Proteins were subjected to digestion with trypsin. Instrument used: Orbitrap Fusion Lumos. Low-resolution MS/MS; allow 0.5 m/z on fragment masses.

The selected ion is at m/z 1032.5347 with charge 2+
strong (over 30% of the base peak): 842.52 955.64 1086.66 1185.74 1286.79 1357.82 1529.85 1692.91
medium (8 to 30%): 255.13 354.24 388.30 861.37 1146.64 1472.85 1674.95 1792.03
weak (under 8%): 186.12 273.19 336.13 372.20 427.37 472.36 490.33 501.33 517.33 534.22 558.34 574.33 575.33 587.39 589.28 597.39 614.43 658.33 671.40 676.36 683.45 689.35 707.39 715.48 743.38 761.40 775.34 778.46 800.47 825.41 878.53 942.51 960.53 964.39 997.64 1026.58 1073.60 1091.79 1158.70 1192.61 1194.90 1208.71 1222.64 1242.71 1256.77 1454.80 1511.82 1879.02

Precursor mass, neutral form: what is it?
Neutral mass: 2063.055 Da; formula: (m/z − 1.00728) × 2.

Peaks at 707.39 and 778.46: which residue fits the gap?
They sit 71.07 apart, and that matches alanine (A) (residue mass 71.04).

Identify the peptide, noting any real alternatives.
NASVYGDATVMLPMLIAAAR
Posterior probability: 99%

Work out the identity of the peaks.
388.30 y4; 501.33 y5; 614.43 y6; 842.52 y8; 955.64 y9; 1086.66 y10; 1185.74 y11; 1286.79 y12; 1357.82 y13; 1472.85 y14; 1529.85 y15; 1692.91 y16; 1792.03 y17; 1879.02 y18; 186.12 b2; 273.19 b3; 372.20 b4; 707.39 b7; 778.46 b8; 1222.64 b12; 597.39 y6-NH3; 1454.80 y14-H2O; 1511.82 y15-H2O; 1674.95 y16-H2O; 255.13 b3-H2O; 354.24 b4-H2O; 517.33 b5-H2O; 574.33 b6-H2O; 689.35 b7-H2O; 761.40 b8-NH3; 861.37 b9-H2O; 960.53 b10-H2O

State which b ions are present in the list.
b2, b3, b4, b7, b8 and b12.

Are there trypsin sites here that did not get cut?
Missed cleavages: none.